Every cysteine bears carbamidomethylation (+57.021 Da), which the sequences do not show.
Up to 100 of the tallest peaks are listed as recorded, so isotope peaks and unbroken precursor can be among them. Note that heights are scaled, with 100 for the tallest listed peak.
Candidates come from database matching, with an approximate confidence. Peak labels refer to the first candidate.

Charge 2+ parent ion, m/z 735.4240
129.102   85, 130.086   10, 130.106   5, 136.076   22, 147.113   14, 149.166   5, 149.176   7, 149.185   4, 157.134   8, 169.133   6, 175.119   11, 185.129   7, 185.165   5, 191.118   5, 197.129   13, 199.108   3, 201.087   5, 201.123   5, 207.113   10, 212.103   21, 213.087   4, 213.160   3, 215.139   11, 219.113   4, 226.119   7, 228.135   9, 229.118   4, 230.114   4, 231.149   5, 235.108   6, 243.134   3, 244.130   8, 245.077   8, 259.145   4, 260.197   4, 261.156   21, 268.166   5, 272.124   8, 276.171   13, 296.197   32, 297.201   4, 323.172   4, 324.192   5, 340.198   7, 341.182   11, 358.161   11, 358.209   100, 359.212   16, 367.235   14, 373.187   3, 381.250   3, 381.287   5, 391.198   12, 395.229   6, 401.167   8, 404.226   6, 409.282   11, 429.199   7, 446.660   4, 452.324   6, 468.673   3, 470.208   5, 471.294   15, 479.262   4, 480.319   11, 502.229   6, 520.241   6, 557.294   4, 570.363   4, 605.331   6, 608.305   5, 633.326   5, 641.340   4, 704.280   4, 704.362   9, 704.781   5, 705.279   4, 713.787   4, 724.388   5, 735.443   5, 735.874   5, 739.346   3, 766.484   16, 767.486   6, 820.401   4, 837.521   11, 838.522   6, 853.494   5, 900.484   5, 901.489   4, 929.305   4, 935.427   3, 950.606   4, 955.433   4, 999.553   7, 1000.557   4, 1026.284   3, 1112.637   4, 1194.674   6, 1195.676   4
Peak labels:
* 147.113 = y1+ +K
* 261.156 = y2+ +N
* 358.209 = y3+ +P
* 471.294 = y4+ +I
* 570.363 = y5+ +V
* 766.484 = y7+ +PV
* 837.521 = y8+ +A
* 950.606 = y9+ +I
* 1194.674 = y11+ +DE
* 276.171 = b2+ +FK
* 391.198 = b3+ +D
* 520.241 = b4+ +E
* 633.326 = b5+ +I
* 704.362 = b6+ +A
* 900.484 = b8+ +PV
* 999.553 = b9+ +V
* 1112.637 = b10+ +I
* 129.102 = y1-H2O+
* 130.086 = y1-NH3+
* 244.130 = y2-NH3+
* 340.198 = y3-H2O+
* 341.182 = y3-NH3+
* 259.145 = b2-NH3+
* 373.187 = b3-H2O+
* 502.229 = b4-H2O+
* 605.331 = a5+
* 268.166 = internal APV
* 296.197 = internal PVV
* 358.161 = internal DEI
* 367.235 = internal APVV
* 381.250 = internal IAPV
* 409.282 = internal PVVI
* 429.199 = internal DEIA
* 130.106 = y1-H2O+ 13C
* 297.201 = internal PVV 13C
* 359.212 = y3+ 13C
* 767.486 = y7+ 13C
* 838.522 = y8+ 13C
* 901.489 = b8+ 13C
* 1000.557 = b9+ 13C
* 1195.676 = y11+ 13C
Peptide: FKDEIAPVVIPNK, probability 99%
PTMs: none; Elemental formula: C69H112N16O19; Calculated monoisotopic mass: 1468.8290 Da; Precursor error: +3.0 ppm; Share of listed intensity explained: 59%; Source protein: Acetyl-CoA C-acetyltransferase (atoB, D5RE94); Organism: Fusobacterium nucleatum; Measured neutral mass: 1468.833 Da; Stretches of unproven order: F1-K2, P7-V8

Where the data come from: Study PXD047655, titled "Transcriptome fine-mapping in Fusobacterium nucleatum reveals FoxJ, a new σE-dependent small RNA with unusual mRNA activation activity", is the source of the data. The origin of the sample is Fusobacterium nucleatum subsp. nucleatum ATCC 23726. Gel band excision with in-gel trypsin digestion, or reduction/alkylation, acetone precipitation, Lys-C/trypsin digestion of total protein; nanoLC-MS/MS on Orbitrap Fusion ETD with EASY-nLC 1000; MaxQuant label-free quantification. Experimental condition: strain: ATCC 23726; material: cells; genome: NZ_CP028109.1. Digestion protease: trypsin. The mass spectrometer used was Orbitrap Fusion, with HCD as the fragmentation method.